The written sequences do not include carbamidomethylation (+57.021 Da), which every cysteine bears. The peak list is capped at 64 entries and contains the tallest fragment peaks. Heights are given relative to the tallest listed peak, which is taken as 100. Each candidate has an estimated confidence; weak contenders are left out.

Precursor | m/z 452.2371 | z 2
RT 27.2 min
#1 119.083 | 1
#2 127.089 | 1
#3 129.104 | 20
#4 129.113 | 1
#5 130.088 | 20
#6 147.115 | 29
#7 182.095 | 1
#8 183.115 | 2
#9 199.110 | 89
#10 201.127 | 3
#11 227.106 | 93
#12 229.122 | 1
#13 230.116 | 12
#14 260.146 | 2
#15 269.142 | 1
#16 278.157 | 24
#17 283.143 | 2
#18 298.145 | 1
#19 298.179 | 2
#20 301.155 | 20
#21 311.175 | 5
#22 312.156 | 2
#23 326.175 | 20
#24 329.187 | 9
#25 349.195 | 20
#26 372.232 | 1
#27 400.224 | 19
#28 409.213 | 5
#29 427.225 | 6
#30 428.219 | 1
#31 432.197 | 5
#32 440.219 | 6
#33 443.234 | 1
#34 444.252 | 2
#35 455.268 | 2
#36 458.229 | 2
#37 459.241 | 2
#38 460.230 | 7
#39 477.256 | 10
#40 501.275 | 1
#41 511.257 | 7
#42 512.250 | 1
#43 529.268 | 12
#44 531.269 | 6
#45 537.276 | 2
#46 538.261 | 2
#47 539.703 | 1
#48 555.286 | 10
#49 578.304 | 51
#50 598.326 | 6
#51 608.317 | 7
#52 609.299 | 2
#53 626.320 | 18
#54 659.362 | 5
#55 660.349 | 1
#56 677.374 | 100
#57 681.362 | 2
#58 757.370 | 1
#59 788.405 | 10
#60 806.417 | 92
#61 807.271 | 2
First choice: PEVTQAMK (confidence 99%)
Source protein: Tyrosine aminotransferase (TAT, P17735)
Position in protein: 91-98
Assigned peaks:
#1 119.083 | 1 "unknown"
#2 127.089 | 1 "unknown"
#3 129.104 | 20 "y1-H2O"
#4 129.113 | 1 "unknown"
#5 130.088 | 20 "y1-NH3"
#6 147.115 | 29 "y1"
#7 182.095 | 1 "unknown"
#8 183.115 | 2 "VT-H2O internal"
#9 199.110 | 89 "a2"
#10 201.127 | 3 "VT internal"
#11 227.106 | 93 "b2"
#12 229.122 | 1 "EV internal"
#13 230.116 | 12 "TQ internal"
#14 260.146 | 2 "y2-H2O"
#15 269.142 | 1 "unknown"
#16 278.157 | 24 "y2"
#17 283.143 | 2 "TQA-H2O internal"
#18 298.145 | 1 "unknown"
#19 298.179 | 2 "a3"
#20 301.155 | 20 "TQA internal"
#21 311.175 | 5 "VTQ-H2O internal"
#22 312.156 | 2 "unknown"
#23 326.175 | 20 "b3"
#24 329.187 | 9 "VTQ internal"
#25 349.195 | 20 "y3"
#26 372.232 | 1 "unknown"
#27 400.224 | 19 "VTQA internal"
#28 409.213 | 5 "b4-H2O"
#29 427.225 | 6 "b4"
#30 428.219 | 1 "unknown"
#31 432.197 | 5 "TQAM internal"
#32 440.219 | 6 "unknown"
#33 443.234 | 1 "prec-H2O(2+)"
#34 444.252 | 2 "unknown"
#35 455.268 | 2 "unknown"
#36 458.229 | 2 "EVTQ internal"
#37 459.241 | 2 "y4-H2O"
#38 460.230 | 7 "y4-NH3"
#39 477.256 | 10 "y4"
#40 501.275 | 1 "unknown"
#41 511.257 | 7 "unknown"
#42 512.250 | 1 "unknown"
#43 529.268 | 12 "unknown"
#44 531.269 | 6 "unknown"
#45 537.276 | 2 "b5-H2O"
#46 538.261 | 2 "b5-NH3"
#47 539.703 | 1 "unknown"
#48 555.286 | 10 "b5"
#49 578.304 | 51 "y5"
#50 598.326 | 6 "a6"
#51 608.317 | 7 "b6-H2O"
#52 609.299 | 2 "b6-NH3"
#53 626.320 | 18 "b6"
#54 659.362 | 5 "y6-H2O"
#55 660.349 | 1 "y6-NH3"
#56 677.374 | 100 "y6"
#57 681.362 | 2 "unknown"
#58 757.370 | 1 "b7"
#59 788.405 | 10 "y7-H2O"
#60 806.417 | 92 "y7"
#61 807.271 | 2 "unknown"

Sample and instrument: Material from Homo sapiens was analysed. MS2 fragmentation method: HCD.